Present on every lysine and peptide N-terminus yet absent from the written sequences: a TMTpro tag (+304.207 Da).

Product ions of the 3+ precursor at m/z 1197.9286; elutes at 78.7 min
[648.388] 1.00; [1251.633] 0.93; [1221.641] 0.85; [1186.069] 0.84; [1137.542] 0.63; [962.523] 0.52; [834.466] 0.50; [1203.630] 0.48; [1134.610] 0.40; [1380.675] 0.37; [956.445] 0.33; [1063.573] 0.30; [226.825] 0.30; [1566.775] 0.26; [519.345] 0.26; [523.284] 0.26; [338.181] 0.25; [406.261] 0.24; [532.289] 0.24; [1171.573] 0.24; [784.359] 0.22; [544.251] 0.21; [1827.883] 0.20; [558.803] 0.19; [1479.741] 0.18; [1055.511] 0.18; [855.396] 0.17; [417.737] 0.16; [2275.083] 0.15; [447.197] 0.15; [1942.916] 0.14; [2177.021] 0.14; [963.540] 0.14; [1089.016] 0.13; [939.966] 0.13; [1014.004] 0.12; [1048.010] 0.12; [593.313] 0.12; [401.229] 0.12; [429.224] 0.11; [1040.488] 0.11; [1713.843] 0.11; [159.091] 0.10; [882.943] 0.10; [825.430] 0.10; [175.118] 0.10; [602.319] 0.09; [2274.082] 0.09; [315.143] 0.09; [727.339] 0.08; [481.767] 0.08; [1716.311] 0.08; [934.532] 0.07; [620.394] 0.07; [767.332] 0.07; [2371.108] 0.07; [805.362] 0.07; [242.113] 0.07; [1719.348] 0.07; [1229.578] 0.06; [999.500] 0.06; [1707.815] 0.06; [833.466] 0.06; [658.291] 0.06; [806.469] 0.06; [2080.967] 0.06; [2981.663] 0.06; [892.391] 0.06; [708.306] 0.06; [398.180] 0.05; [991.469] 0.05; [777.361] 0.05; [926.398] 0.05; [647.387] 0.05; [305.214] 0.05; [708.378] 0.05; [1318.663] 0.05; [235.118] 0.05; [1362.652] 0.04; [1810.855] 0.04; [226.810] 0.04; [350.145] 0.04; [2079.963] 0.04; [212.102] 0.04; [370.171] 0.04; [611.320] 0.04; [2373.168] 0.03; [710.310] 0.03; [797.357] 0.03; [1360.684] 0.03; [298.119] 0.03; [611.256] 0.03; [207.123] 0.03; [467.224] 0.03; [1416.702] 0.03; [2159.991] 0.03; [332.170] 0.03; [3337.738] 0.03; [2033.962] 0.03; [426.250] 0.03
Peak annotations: 175.118 y1 +R; 338.181 y2 +Y; 467.224 y3 +E; 727.339 y5 +PY; 784.359 y6 +G; 855.396 y7 +A; 956.445 y8 +T; 1055.511 y9 +V; 1251.633 y11 +PV; 1380.675 y12 +E; 1479.741 y13 +V; 1566.775 y14 +S; 1713.843 y15 +F; 1827.883 y16 +N; 1942.916 y17 +D; 2079.963 y18 +H; 1040.488 y18²⁺; 2177.021 y19 +P; 1089.016 y19²⁺; 2274.082 y20 +P; 1137.542 y20²⁺; 2371.108 y21 +P; 1186.069 y21²⁺; 1229.578 y22²⁺ +S; 406.261 b1 +T; 519.345 b2 +L; 648.388 b3 +E; 834.466 b4 +W; 962.523 b5 +Q; 1063.573 b6 +T; 1134.610 b7 +A; 1221.641 b8 +S; 825.430 b12²⁺; 882.943 b13²⁺ +D; 939.966 b14²⁺ +N; 1318.663 b21²⁺; 710.310 y5-NH3; 767.332 y6-NH3; 1810.855 y16-NH3; 2159.991 y19-NH3; 1203.630 b8-H2O; 1048.010 b16-H2O²⁺; 1360.684 b22-NH3²⁺; 620.394 a3; 806.469 a4; 934.532 a5; 207.123 int(PH-CO); 235.118 int(PH); 315.143 int(WQ); 332.170 int(PPH); 350.145 int(PHD); 429.224 int(PPPH); 447.197 int(PPHD); 544.251 int(PPPHD); 611.256 int(PHDNF); 658.291 int(PPPHDN); 708.306 int(PPHDNF); 159.091 Imm-W; 305.214 cleaved tag; 2080.967 y18 M+1; 2275.083 y20 M+1
First choice: TLEWQTASPPPHDNFSVEPVVTAGPYEYR
Confidence: very strong
Monoisotopic mass: 3590.7643 Da
Error: -0.1 ppm
Intensity explained: 79%
Cleavages seen: 26 of 28
Protein's organism: Bdellovibrio bacteriovorus

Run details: The sample was prepared from Bdellovibrio bacteriovorus HD100. The sample was digested using trypsin. Acquired on Orbitrap Fusion Lumos.